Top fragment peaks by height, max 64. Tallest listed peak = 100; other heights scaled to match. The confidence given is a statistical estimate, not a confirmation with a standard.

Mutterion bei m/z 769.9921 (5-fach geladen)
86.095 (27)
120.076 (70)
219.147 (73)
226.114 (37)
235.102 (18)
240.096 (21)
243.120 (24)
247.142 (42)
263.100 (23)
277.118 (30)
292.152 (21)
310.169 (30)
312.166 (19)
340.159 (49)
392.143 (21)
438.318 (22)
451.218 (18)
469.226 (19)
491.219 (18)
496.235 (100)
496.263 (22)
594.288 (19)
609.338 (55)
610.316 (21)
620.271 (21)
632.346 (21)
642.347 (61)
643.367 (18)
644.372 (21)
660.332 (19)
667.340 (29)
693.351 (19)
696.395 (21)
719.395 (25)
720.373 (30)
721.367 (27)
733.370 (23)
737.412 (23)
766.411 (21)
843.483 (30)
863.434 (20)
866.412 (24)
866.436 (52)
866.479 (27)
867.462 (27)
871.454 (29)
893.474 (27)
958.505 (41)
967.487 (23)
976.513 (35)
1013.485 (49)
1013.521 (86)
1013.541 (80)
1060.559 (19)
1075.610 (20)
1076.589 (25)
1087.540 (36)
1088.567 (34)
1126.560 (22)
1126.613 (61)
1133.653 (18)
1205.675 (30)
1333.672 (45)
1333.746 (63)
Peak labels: imm L/I = 86.10, b4 = 451.22, y5 = 609.34, y12-H2O²⁺ = 610.32, b6 = 693.35, b12²⁺ = 733.37, y17²⁺ = 1013.49, b21²⁺ = 1333.67
First choice: SSYLIEHQRIHTRAQWFYEYGNALEGSTFVSR
Reliability: 60%
Measured neutral mass: 3844.924 Da

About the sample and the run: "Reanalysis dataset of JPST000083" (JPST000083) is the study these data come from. The sample was obtained from Homo sapiens. Sample details: strain: 414C2 induced pluripotent stem cell line; material: cells. The digesting enzyme was trypsin. Acquisition instrument: TripleTOF 5600.